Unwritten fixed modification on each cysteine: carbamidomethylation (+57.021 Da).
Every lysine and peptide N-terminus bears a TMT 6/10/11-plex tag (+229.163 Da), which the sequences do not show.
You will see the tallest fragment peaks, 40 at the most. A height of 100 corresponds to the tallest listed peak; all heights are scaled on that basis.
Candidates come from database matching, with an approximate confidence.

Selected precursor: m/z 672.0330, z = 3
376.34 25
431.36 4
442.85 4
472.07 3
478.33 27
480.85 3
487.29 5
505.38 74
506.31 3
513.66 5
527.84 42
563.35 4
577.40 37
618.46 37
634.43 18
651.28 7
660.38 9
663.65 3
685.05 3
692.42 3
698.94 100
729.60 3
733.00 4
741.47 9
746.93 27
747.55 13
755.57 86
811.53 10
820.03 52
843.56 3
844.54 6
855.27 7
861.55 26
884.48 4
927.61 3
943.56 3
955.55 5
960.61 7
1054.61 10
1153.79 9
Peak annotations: 376.34 y1+ | 505.38 y2+ | 618.46 y3+ | 747.55 y4+ | 861.55 y5+ | 431.36 y5++ | 960.61 y6+ | 480.85 y6++ | 884.48 b5+ | 442.85 b5++ | 955.55 b6+ | 1054.61 b7+ | 527.84 b7++ | 1153.79 b8+ | 577.40 b8++ | 634.43 b9++ | 698.94 b10++ | 755.57 b11++ | 820.03 b12++ | 487.29 y2-H2O+ | 843.56 y5-H2O+ | 844.54 y5-NH3+ | 943.56 y6-NH3+ | 478.33 b6++ or b2-H2O+ | 506.31 y2+ 13C
What it could be: {"HEMAWAVVNEIEK": "99%"}
Calculated monoisotopic mass: 2013.0759 Da
Mass error: +0.6 ppm
Backbone bonds with an ion: 8 of 12
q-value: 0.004
Protein: Structural maintenance of chromosomes protein 6 (SMC6, Q96SB8)
Protein positions: 276-288
Taxon: Homo sapiens
Order taken from the database: H1-W5

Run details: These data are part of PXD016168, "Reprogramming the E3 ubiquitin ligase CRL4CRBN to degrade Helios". organism=Homo sapiens. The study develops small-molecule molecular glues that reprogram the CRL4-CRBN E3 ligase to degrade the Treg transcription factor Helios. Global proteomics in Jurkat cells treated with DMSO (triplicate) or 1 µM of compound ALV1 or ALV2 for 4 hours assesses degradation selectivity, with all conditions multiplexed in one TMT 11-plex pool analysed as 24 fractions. Proteolysis: trypsin. The fragmentation method was CID, and the measurements were made on Orbitrap Fusion Lumos. Low-resolution MS/MS; allow 0.5 m/z on fragment masses.